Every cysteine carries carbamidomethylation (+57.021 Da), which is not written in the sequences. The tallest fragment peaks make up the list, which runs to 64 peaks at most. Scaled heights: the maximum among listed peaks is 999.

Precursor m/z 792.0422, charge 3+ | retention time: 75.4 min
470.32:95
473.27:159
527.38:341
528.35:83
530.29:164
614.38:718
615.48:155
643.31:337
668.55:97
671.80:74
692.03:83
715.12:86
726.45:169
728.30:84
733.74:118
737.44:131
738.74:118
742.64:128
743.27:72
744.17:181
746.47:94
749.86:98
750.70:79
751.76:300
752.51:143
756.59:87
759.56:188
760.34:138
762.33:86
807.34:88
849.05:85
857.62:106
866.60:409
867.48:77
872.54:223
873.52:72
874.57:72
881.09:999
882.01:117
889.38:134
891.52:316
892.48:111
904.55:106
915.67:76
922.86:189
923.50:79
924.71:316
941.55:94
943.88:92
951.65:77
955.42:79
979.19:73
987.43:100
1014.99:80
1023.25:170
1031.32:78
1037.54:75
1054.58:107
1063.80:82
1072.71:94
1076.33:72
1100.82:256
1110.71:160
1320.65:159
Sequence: MVVAEITQGM(ox)DEYNYSGPVVR
Posterior probability: 99%
Modified residues: oxidation on M10 | Elemental formula: C102H160N26O35S2 | Intensity explained: 61%
Peaks accounted for:
- 470.32: y4
- 527.38: y5
- 614.38: y6
- 891.52: y8
- 1054.58: y9
- 751.76: y13++
- 866.60: y15++
- 922.86: y16++
- 987.43: y17++
- 1023.25: y18++
- 1072.71: y19++
- 530.29: b5
- 643.31: b6
- 872.54: b8
- 1320.65: b12
- 742.64: b13++
- 881.09: b15++
- 924.71: b16++
- 1100.82: b20++
- 874.57: y8-NH3
- 1037.54: y9-NH3
- 726.45: b7-H2O
- 915.67: b16-H2O++
- 528.35: y5 isotope
- 615.48: y6 isotope
- 892.48: y8 isotope

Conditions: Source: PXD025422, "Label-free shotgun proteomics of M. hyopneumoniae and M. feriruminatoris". The study's record names Mesomycoplasma hyopneumoniae 232 and Mycoplasma feriruminatoris. The sample: strain: 232; material: cells; medium: Hayflick medium without glucose with 0.5% sodium pyruvate; time: 48 h growth. Protease for the digest: trypsin. Recorded with CID fragmentation (instrument: LTQ Orbitrap Velos). Fragment masses are of low resolution, good to about 0.5 m/z.